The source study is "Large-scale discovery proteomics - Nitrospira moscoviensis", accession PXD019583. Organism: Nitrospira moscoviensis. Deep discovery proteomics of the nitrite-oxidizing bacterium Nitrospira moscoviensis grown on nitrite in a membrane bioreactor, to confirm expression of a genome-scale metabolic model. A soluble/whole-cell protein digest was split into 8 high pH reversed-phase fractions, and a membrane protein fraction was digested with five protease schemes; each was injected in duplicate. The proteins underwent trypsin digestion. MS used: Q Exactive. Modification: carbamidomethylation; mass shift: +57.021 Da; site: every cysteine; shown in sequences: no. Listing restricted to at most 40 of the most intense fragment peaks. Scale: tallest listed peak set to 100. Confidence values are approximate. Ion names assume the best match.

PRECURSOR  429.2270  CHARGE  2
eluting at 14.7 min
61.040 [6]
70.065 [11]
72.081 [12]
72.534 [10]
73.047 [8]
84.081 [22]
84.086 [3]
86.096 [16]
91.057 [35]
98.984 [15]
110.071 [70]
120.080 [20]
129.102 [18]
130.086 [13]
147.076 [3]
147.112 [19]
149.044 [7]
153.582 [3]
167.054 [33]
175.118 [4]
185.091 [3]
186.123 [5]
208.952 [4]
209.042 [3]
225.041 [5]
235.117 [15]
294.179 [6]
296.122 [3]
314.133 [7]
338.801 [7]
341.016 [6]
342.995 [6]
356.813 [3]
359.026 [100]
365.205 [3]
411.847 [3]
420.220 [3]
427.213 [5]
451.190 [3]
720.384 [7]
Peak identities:
ion	m/z
y1 +K	147.11
y2 +F	294.18
y6	720.38
b2 +HP	235.12
b4 +SE	451.19
y1-H2O	129.10
y1-NH3	130.09
p-H2O++	420.22
internal-PSE-H2O	296.12
internal-PSE	314.13
internal-PSEL	427.21
imm(P)	70.07
imm(K-NH3)	84.08
imm(L/I)	86.10
imm(H)	110.07
imm(F)	120.08
Proposed peptide: HPSELFK, 99%
Elemental formula: C40H60N10O11
Calculated monoisotopic mass: 856.4443 Da
Matched intensity: 45%
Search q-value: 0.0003
Protein: Small ribosomal subunit protein bS1 (rpsA, A0A0K2G782)
Measured neutral mass: 856.439 Da
Residues the ladder does not order: S3-E4